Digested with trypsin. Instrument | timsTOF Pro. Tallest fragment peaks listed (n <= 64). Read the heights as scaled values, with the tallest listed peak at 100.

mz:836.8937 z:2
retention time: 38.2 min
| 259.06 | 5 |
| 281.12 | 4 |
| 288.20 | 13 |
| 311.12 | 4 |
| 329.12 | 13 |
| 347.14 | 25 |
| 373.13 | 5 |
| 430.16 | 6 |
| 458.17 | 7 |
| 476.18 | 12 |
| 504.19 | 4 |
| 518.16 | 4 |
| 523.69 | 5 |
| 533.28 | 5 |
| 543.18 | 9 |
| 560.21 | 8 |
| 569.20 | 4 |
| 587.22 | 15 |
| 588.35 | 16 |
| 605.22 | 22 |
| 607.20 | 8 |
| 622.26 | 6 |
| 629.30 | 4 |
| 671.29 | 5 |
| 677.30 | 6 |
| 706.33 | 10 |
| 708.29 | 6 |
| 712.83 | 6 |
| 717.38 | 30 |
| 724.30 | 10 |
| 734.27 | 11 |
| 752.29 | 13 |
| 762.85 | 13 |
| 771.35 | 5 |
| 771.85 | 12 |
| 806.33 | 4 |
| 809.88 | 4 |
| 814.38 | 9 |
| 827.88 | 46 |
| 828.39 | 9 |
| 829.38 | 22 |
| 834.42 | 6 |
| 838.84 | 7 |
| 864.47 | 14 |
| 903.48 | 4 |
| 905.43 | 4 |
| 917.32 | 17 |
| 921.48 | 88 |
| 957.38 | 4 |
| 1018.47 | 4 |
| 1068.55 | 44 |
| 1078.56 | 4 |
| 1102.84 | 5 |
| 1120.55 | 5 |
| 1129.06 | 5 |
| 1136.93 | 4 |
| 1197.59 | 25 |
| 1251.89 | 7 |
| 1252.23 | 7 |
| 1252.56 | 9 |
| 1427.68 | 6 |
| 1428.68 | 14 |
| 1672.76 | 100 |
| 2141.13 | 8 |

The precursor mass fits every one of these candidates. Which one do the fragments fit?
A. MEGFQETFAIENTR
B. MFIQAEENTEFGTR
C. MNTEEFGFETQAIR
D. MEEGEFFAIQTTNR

The answer is MNTEEFGFETQAIR, option C. Tally of matched b and y ions: 1 for A, 1 for B, 13 for C and 1 for D.

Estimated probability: 0.90
Assigned peaks: [(288.20, "y2"), (588.35, "y5"), (717.38, "y6"), (864.47, "y7"), (921.48, "y8"), (1068.55, "y9"), (1197.59, "y10"), (1427.68, "y12"), (771.35, "y13^2"), (347.14, "b3"), (476.18, "b4"), (605.22, "b5"), (752.29, "b6"), (903.48, "y8-18"), (762.85, "y13-17^2"), (458.17, "b4-18"), (587.22, "b5-18"), (734.27, "b6-18"), (724.30, "a6"), (827.88, "precursor-18^2"), (1672.76, "precursor")]